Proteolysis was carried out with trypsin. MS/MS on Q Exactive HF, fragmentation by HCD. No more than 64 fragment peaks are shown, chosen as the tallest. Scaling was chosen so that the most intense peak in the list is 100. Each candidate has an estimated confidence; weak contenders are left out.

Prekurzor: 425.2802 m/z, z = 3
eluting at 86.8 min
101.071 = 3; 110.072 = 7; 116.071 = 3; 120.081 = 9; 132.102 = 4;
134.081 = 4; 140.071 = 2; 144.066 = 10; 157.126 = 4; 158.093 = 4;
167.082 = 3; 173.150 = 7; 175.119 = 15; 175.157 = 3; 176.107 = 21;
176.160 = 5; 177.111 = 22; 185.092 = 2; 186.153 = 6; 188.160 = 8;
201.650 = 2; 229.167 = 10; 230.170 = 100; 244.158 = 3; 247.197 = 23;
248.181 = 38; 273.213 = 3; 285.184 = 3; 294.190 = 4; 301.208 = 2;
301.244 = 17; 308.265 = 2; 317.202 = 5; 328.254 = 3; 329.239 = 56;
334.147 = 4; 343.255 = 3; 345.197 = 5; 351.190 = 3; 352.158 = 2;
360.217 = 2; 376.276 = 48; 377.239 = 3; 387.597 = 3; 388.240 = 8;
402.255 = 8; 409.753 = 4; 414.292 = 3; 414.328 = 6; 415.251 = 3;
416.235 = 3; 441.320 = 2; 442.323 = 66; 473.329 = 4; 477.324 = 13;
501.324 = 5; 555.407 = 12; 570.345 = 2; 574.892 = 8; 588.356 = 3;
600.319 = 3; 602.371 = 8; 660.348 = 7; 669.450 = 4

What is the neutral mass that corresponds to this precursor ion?
The expression (m/z − 1.00728) × 3 evaluates to 1272.819 Da.

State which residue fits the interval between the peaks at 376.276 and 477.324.
The separation is 101.048, consistent with threonine (T) at residue mass 101.048.

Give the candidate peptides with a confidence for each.
1. [TMT6plex]-VLLNQTK[TMT6plex] | 98%

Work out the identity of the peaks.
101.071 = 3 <imm Q>; 110.072 = 7 <?>; 116.071 = 3 <?>; 120.081 = 9 <?>; 132.102 = 4 <?>;
134.081 = 4 <?>; 140.071 = 2 <?>; 144.066 = 10 <?>; 157.126 = 4 <?>; 158.093 = 4 <?>;
167.082 = 3 <?>; 173.150 = 7 <?>; 175.119 = 15 <?>; 175.157 = 3 <?>; 176.107 = 21 <?>;
176.160 = 5 <?>; 177.111 = 22 <?>; 185.092 = 2 <?>; 186.153 = 6 <?>; 188.160 = 8 <?>;
201.650 = 2 <?>; 229.167 = 10 <?>; 230.170 = 100 <intact tag>; 244.158 = 3 <?>; 247.197 = 23 <?>;
248.181 = 38 <?>; 273.213 = 3 <?>; 285.184 = 3 <?>; 294.190 = 4 <y3-H2O²⁺>; 301.208 = 2 <?>;
301.244 = 17 <a1>; 308.265 = 2 <?>; 317.202 = 5 <?>; 328.254 = 3 <?>; 329.239 = 56 <b1>;
334.147 = 4 <?>; 343.255 = 3 <?>; 345.197 = 5 <?>; 351.190 = 3 <?>; 352.158 = 2 <?>;
360.217 = 2 <y4²⁺>; 376.276 = 48 <y1>; 377.239 = 3 <?>; 387.597 = 3 <?>; 388.240 = 8 <?>;
402.255 = 8 <?>; 409.753 = 4 <?>; 414.292 = 3 <?>; 414.328 = 6 <a2>; 415.251 = 3 <?>;
416.235 = 3 <?>; 441.320 = 2 <?>; 442.323 = 66 <b2>; 473.329 = 4 <?>; 477.324 = 13 <y2>;
501.324 = 5 <?>; 555.407 = 12 <b3>; 570.345 = 2 <?>; 574.892 = 8 <?>; 588.356 = 3 <y3-NH3>;
600.319 = 3 <?>; 602.371 = 8 <?>; 660.348 = 7 <?>; 669.450 = 4 <b4>

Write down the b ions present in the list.
b1, b2, b3 and b4.

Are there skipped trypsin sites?
Zero.